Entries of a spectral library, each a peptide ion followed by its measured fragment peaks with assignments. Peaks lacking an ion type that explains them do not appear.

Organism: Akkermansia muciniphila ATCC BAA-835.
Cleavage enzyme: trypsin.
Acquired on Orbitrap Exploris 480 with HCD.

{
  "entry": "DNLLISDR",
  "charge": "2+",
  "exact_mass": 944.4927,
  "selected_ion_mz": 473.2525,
  "mzs": [175.119, 202.082, 212.065, 213.050, 230.077, 315.165, 326.134, 343.161, 360.150, 377.178, 490.262, 569.325, 603.346, 716.431],
  "intensities": [270, 93, 62, 76, 797, 61, 45, 285, 44, 317, 1000, 55, 812, 306],
  "annotation": ["y_1", "a_2", "b_2-18", "b_2-17", "b_2", "a_3", "b_3-17", "b_3", "y_3-17", "y_3", "y_4", "b_5", "y_5", "y_6"]
}
ID confidence: very strong

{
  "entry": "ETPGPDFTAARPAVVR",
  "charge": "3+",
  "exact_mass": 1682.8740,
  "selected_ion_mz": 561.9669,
  "mzs": [127.086, 155.081, 175.119, 203.103, 213.087, 231.097, 367.161, 470.788, 485.268, 544.322, 601.835, 650.362, 678.872, 718.886, 727.398],
  "intensities": [55, 127, 93, 117, 90, 56, 55, 94, 809, 352, 182, 558, 1000, 52, 899],
  "annotation": ["int(PG-28)", "int(PG)", "y_1", "a_2", "b_2-18", "b_2", "b_4-18", "y_9^2+", "y_14^3+", "y_10^2+", "y_11^2+", "y_12^2+", "y_13^2+", "y_14-17^2+", "y_14^2+"]
}
ID confidence: very strong

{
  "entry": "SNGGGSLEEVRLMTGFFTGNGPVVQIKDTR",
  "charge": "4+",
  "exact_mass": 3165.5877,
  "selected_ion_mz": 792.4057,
  "mzs": [120.081, 185.056, 202.082, 259.104, 276.167, 519.289, 528.317, 556.826, 632.374, 642.356, 692.881, 760.432, 766.415, 859.496, 865.458, 868.460, 918.980, 1032.534, 1055.620, 1112.639, 1283.703],
  "intensities": [665, 190, 532, 172, 1000, 187, 232, 243, 177, 282, 410, 356, 256, 290, 262, 174, 173, 178, 307, 203, 157],
  "annotation": ["imm F", "b_2-17", "b_2", "b_3", "y_2", "y_4", "y_9^2+", "y_10^2+", "y_5", "y_12^2+", "y_13^2+", "y_6", "y_14^2+", "y_7", "y_23^3+", "y_16^2+", "y_17^2+", "y_19-17^2+", "y_9", "y_10", "y_12"]
}
ID confidence: very strong